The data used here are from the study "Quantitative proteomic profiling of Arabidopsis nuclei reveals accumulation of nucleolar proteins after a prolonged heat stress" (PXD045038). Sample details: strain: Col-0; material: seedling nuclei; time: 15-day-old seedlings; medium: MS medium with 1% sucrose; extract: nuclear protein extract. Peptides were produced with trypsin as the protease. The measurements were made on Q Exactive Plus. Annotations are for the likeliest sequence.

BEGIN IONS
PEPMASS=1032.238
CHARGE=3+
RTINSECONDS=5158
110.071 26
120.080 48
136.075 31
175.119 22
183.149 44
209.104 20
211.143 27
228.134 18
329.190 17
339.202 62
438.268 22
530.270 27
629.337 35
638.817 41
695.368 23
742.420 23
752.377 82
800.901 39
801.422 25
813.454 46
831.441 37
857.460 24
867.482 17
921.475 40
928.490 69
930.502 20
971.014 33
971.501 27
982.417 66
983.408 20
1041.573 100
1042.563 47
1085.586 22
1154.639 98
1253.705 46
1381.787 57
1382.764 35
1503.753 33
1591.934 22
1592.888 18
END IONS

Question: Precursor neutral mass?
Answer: Evaluating 3 × (m/z − 1.00728) gives 3093.692 Da.

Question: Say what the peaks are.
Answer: {"Imm-H": 110.071, "y1": 175.119, "int. PI-CO": 183.149, "b2": 209.104, "int. PI": 211.143, "int. LN": 228.134, "y3": 329.190, "int. PIQ": 339.202, "int. LNPI": 438.268, "y5": 530.270, "y6": 629.337, "b11 2+": 638.817, "b12 2+": 695.368, "y7": 742.420, "b13 2+": 752.377, "b14 2+": 800.901, "y8": 813.454, "b15 2+": 857.460, "b16 2+": 921.475, "y9": 928.490, "b17 2+": 971.014, "y10": 1041.573, "y11": 1154.639, "y12": 1253.705, "y13": 1381.787, "b13": 1503.753, "y15": 1591.934}

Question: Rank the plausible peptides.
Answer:
1) HAM[Oxidation]EIIHLLSDLNPIQVIIDAIVNSGPR, probability 0.90

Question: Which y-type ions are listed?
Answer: y1, y3, y5, y6, y7, y8, y9, y10, y11, y12, y13 and y15.

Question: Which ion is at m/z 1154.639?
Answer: The peak at m/z 1154.639 is the ion y11, which here means the last 11 residues (IIDAIVNSGPR), charge 1+.

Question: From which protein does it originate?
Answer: Small ribosomal subunit protein uS7z (RPS5A, Q9ZUT9), residues 98 to 125 (shared; other genes: 2).

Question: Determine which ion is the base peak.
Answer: m/z 1041.573 is identified as y10, representing the last 10 residues (IDAIVNSGPR), charge 1+.